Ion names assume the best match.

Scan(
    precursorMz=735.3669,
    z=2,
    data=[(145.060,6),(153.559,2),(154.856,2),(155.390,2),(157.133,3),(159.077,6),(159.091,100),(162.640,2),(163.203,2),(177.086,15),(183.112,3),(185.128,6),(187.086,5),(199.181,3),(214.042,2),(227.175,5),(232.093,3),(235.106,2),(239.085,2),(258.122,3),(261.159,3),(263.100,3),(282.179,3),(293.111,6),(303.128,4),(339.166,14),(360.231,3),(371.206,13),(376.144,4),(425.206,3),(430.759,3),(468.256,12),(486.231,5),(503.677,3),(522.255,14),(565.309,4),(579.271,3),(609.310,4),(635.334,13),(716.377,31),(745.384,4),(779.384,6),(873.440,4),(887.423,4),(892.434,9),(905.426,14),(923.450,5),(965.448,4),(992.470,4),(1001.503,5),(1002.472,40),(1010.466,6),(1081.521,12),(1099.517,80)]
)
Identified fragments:
y2: 177.086
y10: 905.426
y11: 1002.472
y12: 1099.517
b2: 185.128
b3: 371.206
b4: 468.256
b5: 565.309
y2-H2O: 159.077
y4-H2O: 303.128
y10-H2O: 887.423
y12-H2O: 1081.521
a2: 157.133
internal-GS: 145.060
internal-GSS: 232.093
internal-AW: 258.122
internal-PPPTE: 522.255
internal-PPPTEL: 635.334
W immonium: 159.091
Putative peptide: IAWPPPTELGSSGSA
Confidence: 75%
Other possibilities: another sequence or form (prob. 25%)
Measured neutral mass: 1468.719 Da

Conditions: This sample is of Homo sapiens origin. Sample conditions: strain: LS174T; material: colon epithelial cell line. Digestion of the proteins employed trypsin. Instrument of acquisition: Q Exactive. Fragment peaks have been charge-reduced to 1+ wherever their charge could be determined.